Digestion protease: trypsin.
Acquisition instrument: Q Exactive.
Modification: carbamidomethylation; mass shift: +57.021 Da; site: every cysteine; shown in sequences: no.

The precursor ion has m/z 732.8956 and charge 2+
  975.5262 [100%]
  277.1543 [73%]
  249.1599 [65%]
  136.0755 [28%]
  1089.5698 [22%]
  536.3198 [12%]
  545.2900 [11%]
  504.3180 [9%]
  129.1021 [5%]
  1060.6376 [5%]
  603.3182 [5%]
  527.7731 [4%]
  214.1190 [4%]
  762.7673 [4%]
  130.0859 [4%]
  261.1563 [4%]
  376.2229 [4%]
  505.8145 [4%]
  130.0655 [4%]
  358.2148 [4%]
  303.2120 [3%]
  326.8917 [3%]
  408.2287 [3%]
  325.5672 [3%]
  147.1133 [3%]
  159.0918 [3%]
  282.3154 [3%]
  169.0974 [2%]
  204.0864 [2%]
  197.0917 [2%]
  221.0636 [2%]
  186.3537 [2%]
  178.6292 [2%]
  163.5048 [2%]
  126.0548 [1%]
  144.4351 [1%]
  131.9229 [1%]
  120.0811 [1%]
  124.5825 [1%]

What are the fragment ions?
* 147.1133 = y1 +K
* 261.1563 = y2 +N
* 408.2287 = y3 +F
* 536.3198 = y4 +K
* 975.5262 = y8
* 1089.5698 = y9 +N
* 545.2900 = y9 2+
* 277.1543 = b2 +YL
* 376.2229 = b3 +V
* 129.1021 = y1-H2O
* 130.0859 = y1-NH3
* 358.2148 = b3-H2O
* 249.1599 = a2
* 214.1190 = int. VN
* 120.0811 = F immonium
* 136.0755 = Y immonium

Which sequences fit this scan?
1. YLVNPLNDKFNK [0.99]

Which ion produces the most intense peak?
m/z 975.5262 corresponds to y8, i.e. the last 8 residues (PLNDKFNK), charge 1+.

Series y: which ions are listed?
y1, y2, y3, y4, y8 and y9.